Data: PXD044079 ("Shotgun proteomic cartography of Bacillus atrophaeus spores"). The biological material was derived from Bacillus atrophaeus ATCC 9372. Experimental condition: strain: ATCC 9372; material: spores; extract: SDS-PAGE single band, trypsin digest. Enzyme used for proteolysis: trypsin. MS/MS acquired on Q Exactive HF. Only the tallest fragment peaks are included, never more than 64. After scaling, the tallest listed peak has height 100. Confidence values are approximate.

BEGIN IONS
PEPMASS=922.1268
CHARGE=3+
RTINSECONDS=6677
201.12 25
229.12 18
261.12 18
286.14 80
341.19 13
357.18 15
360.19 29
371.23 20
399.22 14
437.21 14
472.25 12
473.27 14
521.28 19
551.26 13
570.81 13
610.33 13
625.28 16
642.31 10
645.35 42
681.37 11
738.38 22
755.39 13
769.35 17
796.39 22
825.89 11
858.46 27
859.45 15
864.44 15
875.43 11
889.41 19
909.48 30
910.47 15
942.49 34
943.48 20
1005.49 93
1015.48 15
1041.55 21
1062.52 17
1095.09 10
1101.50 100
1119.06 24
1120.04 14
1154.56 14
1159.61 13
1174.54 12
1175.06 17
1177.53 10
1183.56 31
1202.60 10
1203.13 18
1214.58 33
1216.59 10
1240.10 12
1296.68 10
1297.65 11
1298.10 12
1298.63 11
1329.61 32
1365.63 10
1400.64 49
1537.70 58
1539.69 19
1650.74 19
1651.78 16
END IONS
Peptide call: GLDIENLPYVIHADIPDEDGYIHR - 99%
Mods: none | Molecular formula: C124H186N32O40 | Error: +3.0 ppm | Share of listed intensity explained: 64% | Organism: Bacillus atrophaeus | Observed mass: 2763.359 Da
Interpreted peaks: 645.35 (y5) | 889.41 (y7) | 1101.50 (y9) | 551.26 (y9++) | 1214.58 (y10) | 1329.61 (y11) | 1400.64 (y12) | 1537.70 (y13) | 769.35 (y13++) | 825.89 (y14++) | 875.43 (y15++) | 1005.49 (y17++) | 1119.06 (y19++) | 1183.56 (y20++) | 1240.10 (y21++) | 1297.65 (y22++) | 286.14 (b3) | 399.22 (b4) | 642.31 (b6) | 755.39 (b7) | 1175.06 (y20-NH3++) | 625.28 (b6-NH3) | 738.38 (b7-NH3) | 371.23 (a4) | 201.12 (int LD-CO) | 229.12 (int LD) | 261.12 (int PY) | 357.18 (int IEN) | 360.19 (int PYV) | 437.21 (int IHAD) | 473.27 (int LPYV) | 610.33 (int PYVIH) | 681.37 (int PYVIHA)